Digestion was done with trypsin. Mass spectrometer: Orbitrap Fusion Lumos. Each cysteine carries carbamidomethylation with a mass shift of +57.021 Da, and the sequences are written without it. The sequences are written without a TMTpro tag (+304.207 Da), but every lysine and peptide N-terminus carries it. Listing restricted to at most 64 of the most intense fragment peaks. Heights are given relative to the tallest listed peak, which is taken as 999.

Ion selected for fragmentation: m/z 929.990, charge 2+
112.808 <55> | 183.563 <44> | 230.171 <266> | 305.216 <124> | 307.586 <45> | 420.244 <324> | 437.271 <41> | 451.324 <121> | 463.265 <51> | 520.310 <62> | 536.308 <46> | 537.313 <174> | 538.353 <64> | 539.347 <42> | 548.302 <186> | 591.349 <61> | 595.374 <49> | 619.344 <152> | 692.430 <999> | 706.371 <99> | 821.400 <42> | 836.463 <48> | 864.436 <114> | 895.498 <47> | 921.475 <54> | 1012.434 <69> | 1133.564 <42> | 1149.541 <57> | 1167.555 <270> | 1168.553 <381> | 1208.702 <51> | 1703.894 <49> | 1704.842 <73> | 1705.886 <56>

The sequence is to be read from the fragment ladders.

The neutral mass of the precursor (m/z 929.990, 2+) is 1857.965 Da.

Here is the y series, read from the C-terminus and starting from water plus a proton (19.018):
y1 451.324: +432.306 = K(+304.21)
y2 538.353: +87.029 = S
y3 595.374: +57.021 = G
y4 692.430: +97.056 = P
Delta mass, final y ion to intact peptide (MH+): 1166.54 = a gap that this step does not resolve

Reading from the N-terminal end, the b series starts at a proton (1.007):
b1 420.244: +419.237 = D with the terminal +304.21
b2 548.302: +128.058 = Q
b3 619.344: +71.042 = A
b4 706.371: +87.027 = S
b6 864.436: +158.065 = a gap that could be A + S, or G + T
b? 1167.555: +303.119 = a gap that could be M(+15.99) + R

The steps fix DQAS[gap 158.065][gap 303.119]PGSK, where a mass stands for residues that they leave open.

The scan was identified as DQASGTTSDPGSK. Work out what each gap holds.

GT weighs 158.069, for the gap of 158.065.
TSD weighs 303.107, for the gap of 303.119.
Total: 1857.957 Da calculated, 1857.965 Da from the precursor.

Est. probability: 0.99
Fragment assignments:
- intact tag, 305.216
- b1+, 420.244
- y1+, 451.324
- a2+, 520.310
- y2+, 538.353
- b2+, 548.302
- a3+, 591.349
- y3+, 595.374
- b3+, 619.344
- y4+, 692.430
- b4+, 706.371
- b6+, 864.436
- precursor-NH3++, 921.475
- b9-H2O+, 1149.541
- b9+, 1167.555
- b9+ isotope, 1168.553